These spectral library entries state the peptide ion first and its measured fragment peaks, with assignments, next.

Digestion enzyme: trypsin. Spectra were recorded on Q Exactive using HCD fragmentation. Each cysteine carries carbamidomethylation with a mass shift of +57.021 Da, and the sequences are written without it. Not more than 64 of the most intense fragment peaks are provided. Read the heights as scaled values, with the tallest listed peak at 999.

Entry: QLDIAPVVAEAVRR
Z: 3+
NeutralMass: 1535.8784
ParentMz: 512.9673
ms2:
  110.072: 87
  111.044: 128
  112.087: 57  # imm. R-NH3
  120.081: 427
  129.066: 111
  129.102: 202
  130.086: 112
  133.086: 184
  136.076: 229
  141.066: 73
  141.102: 60  # int AP-CO
  143.118: 74  # int VA-CO
  147.113: 57
  161.092: 95
  169.097: 83  # int AP
  169.133: 202  # int PV-CO
  171.112: 67  # int VA
  175.119: 470  # y1
  183.113: 53
  187.144: 91
  196.144: 460
  197.128: 554  # int PV
  201.123: 388  # int LD-CO
  214.155: 169  # a2
  224.139: 115  # b2-H2O
  225.123: 123  # b2-NH3
  229.118: 279  # int LD
  242.150: 69  # b2
  296.196: 57  # int PVV
  310.674: 55
  318.146: 66
  333.091: 200
  336.155: 343
  339.166: 126  # b3-H2O
  400.740: 168  # y7++
  425.238: 126
  429.629: 61
  439.059: 58
  450.277: 66  # y8++
  452.248: 61  # b4-H2O
  484.203: 84
  489.797: 54  # y9-H2O++
  490.286: 111  # y9-NH3++
  498.802: 999  # y9++
  501.321: 63  # y4
  506.963: 137  # p-H2O+++
  507.298: 159  # p-NH3+++
  523.285: 120  # b5-H2O
  534.319: 829  # y10++
  582.543: 58
  590.863: 395  # y11++
  613.346: 95  # y5-NH3
  648.374: 448  # y12++
  684.378: 148  # y6-NH3
  701.403: 114  # y6
  704.917: 127  # y13++
  719.411: 62  # b7-H2O
  777.886: 59
  783.442: 86  # y7-NH3
  840.488: 89
  899.541: 62  # y8
  979.559: 87  # y9-NH3
  996.599: 73  # y9
  1580.411: 65
Certainty: 0.99

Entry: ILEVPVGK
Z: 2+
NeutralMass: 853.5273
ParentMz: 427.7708
ms2:
  61.011: 12
  67.802: 11
  67.805: 11
  69.071: 24
  70.066: 196  # imm. P
  72.081: 182  # imm. V
  74.061: 13
  84.045: 12  # imm. E-H2O
  84.081: 50  # imm. K-NH3
  86.097: 999  # imm. L/I
  102.055: 14  # imm. E
  104.053: 26
  110.072: 32
  116.071: 15
  120.081: 26
  129.102: 87  # y1-H2O
  130.086: 17  # y1-NH3
  136.075: 30
  147.113: 29  # y1
  158.092: 14
  169.134: 57  # int VP-CO
  175.119: 29
  185.164: 67
  186.124: 24  # y2-H2O
  197.128: 54  # int VP
  199.180: 201  # a2
  201.124: 13  # int EV-CO
  203.128: 16
  204.134: 132  # y2
  211.144: 12
  213.160: 14
  215.139: 19  # int LE-CO
  227.175: 52  # b2
  229.118: 18  # int EV
  234.145: 18
  243.133: 42  # int LE
  254.150: 23  # int PVG
  262.634: 14
  272.160: 14
  303.202: 26  # y3
  313.186: 17
  326.171: 13  # int EVP
  338.183: 89
  356.171: 17
  356.215: 12  # b3
  382.245: 19  # y4-H2O
  400.255: 337  # y4
  409.292: 13
  436.240: 15
  499.323: 50  # y5
  524.262: 15
  540.295: 17
  610.355: 21  # y6-H2O
  628.367: 46  # y6
  641.272: 27
  646.376: 12
  741.448: 23  # y7
Certainty: 0.99

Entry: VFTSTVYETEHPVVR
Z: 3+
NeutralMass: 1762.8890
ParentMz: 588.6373
ms2:
  136.076: 242  # imm. Y
  143.081: 71
  155.118: 41
  161.092: 68  # int TS-CO
  171.077: 136  # int TS-H2O
  173.128: 213  # int TV-CO
  175.119: 190  # y1
  176.107: 85
  189.087: 128  # int TS
  197.128: 44  # int PV
  201.123: 91  # int TV
  219.149: 999  # a2
  221.128: 85  # int FT-CO
  226.118: 31
  228.098: 35
  231.114: 32  # int FT-H2O
  235.143: 79  # int VY-CO
  247.144: 271  # b2
  249.123: 105  # int FT
  254.113: 162
  257.161: 31  # y2-NH3
  263.138: 62  # int VY
  265.118: 89  # int YE-CO
  270.144: 140
  272.124: 298
  274.187: 45  # y2
  282.109: 34
  290.131: 61
  293.112: 115  # int YE
  304.188: 42  # y5++
  318.145: 38
  348.192: 54  # b3
  353.181: 31
  368.157: 31  # int TEH
  371.192: 126
  373.255: 36  # y3
  376.149: 33  # int YET-H2O
  389.204: 40  # int TSTV
  394.160: 37  # int YET
  401.181: 31
  419.232: 58  # y7++
  453.283: 73  # y4-NH3
  470.308: 751  # y4
  474.748: 45  # y8-H2O++
  483.754: 79  # y8++
  500.247: 37
  547.272: 52
  556.281: 31  # y9-H2O++
  565.285: 240  # y9++
  590.341: 51  # y5-NH3
  607.367: 486  # y5
  614.822: 55  # y10++
  660.260: 69
  665.343: 42  # y11++
  736.409: 214  # y6
  837.457: 543  # y7
  948.490: 71  # y8-H2O
  955.458: 37
  966.500: 506  # y8
  1111.551: 32  # y9-H2O
  1112.547: 58
  1129.562: 843  # y9
  1228.629: 173  # y10
  1329.680: 47  # y11
Certainty: 0.99

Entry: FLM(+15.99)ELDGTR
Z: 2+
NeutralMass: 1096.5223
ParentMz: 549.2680
ms2:
  84.045: 157  # imm. E-H2O
  84.081: 224
  86.097: 885  # imm. L/I
  87.056: 30
  97.411: 43
  101.071: 55
  102.056: 90  # imm. E
  104.053: 40  # imm. M
  110.072: 140
  112.087: 43  # imm. R-NH3
  116.071: 35
  120.081: 999  # imm. F
  127.087: 37
  129.103: 265
  136.076: 117
  143.119: 31
  147.113: 51
  157.097: 27
  158.092: 33  # y1-NH3
  175.119: 217  # y1
  180.102: 95
  183.113: 40
  183.149: 32
  185.092: 39
  197.128: 44
  201.124: 80
  226.154: 33
  233.165: 452  # a2
  244.166: 76
  261.128: 32  # int LM(+15.99)
  261.160: 92  # b2
  277.086: 40  # int M(+15.99)E
  311.135: 31
  333.188: 453  # y3
  344.195: 42  # b3-CH4SO
  348.163: 28
  355.199: 35
  369.181: 29
  387.192: 65
  390.169: 37  # int LM(+15.99)E
  431.187: 27  # y4-NH3
  434.216: 45
  443.734: 57
  448.215: 138  # y4
  448.269: 31
  450.542: 75
  456.218: 43
  456.549: 37
  479.204: 30
  505.192: 36  # int M(+15.99)ELD
  505.255: 115
  535.756: 31
  541.729: 29
  561.299: 167  # y5
  672.329: 62  # y6-H2O
  683.821: 34
  690.341: 273  # y6
  715.389: 82
  746.354: 56
  773.379: 442  # y7-CH4SO
  837.376: 108  # y7
  886.466: 49  # y8-CH4SO
  887.439: 29
  914.403: 32
Certainty: 0.99